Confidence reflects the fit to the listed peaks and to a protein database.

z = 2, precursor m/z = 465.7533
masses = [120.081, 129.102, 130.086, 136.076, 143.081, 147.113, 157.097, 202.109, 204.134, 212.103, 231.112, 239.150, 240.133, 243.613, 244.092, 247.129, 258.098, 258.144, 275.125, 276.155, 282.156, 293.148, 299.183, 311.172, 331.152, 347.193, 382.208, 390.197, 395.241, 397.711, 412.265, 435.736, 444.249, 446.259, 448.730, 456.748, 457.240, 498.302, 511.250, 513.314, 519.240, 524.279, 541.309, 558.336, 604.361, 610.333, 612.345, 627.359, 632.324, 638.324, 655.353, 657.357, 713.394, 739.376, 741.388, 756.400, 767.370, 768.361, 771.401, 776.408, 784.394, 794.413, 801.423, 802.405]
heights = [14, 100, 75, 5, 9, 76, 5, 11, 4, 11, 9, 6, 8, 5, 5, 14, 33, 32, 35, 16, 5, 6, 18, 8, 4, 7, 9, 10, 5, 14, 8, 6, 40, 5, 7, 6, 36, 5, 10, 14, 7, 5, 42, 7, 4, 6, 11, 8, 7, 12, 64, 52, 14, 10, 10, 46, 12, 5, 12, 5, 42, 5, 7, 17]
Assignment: [Carbamyl]-VRLENEK - very likely, 90%
PTMs: carbamylation on the N-terminus
Error: -1.1 ppm
Backbone bonds with an ion: 6 of 6
Protein's organism: Trichoplusia ni
Residues whose order the peaks leave open: none
Fragment ions:
129.102 y1-H2O
130.086 y1-NH3
143.081 b1
147.113 y1
244.092 int(EN)
258.144 y2-H2O
276.155 y2
282.156 b2-NH3
299.183 b2
390.197 y3
395.241 b3-NH3
412.265 b3
456.748 parent-H2O++
457.240 parent-NH3++
513.314 a4
519.240 y4
524.279 b4-NH3
541.309 b4
627.359 a5
632.324 y5
638.324 b5-NH3
655.353 b5
756.400 a6
767.370 b6-NH3
771.401 y6-NH3
784.394 b6

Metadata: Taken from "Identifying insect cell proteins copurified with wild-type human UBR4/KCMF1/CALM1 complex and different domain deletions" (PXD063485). Taxon: Trichoplusia ni. Recorded for this sample: strain: High Five cells; material: purified recombinant human UBR4/KCMF1/CALM1 complex with copurified insect proteins; extract: HisTrap affinity and size-exclusion purification. The proteins were cleaved with trypsin. MS/MS on Orbitrap Exploris 480, fragmentation by HCD.